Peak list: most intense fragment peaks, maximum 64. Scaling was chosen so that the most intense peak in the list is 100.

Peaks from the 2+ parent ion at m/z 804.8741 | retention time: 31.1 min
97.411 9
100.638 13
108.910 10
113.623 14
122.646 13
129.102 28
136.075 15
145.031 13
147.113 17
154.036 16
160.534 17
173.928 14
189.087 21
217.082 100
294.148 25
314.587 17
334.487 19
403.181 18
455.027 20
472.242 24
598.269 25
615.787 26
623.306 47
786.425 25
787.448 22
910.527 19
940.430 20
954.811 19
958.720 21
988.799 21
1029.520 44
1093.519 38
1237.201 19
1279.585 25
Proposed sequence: SELGEGEANVTLDM(+15.99)K (good)
Formula: C65H109N17O28S | Mass error: -0.8 ppm | Cleavages seen: 6 of 14 | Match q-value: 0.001 | Observed mass: 1607.734 Da
Labelled peaks:
* 129.10 = y1-18
* 147.11 = y1
* 189.09 = a2
* 217.08 = b2
* 294.15 = y2
* 623.31 = y5
* 1029.52 = y10-64
* 1093.52 = y10
* 1279.59 = y12

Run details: Material from Prevotella intermedia ATCC 25611 = DSM 20706 was analysed. Experimental condition: strain: ATCC 25611. Protein cleavage by trypsin. Mass spectrometer used: Orbitrap Fusion Lumos.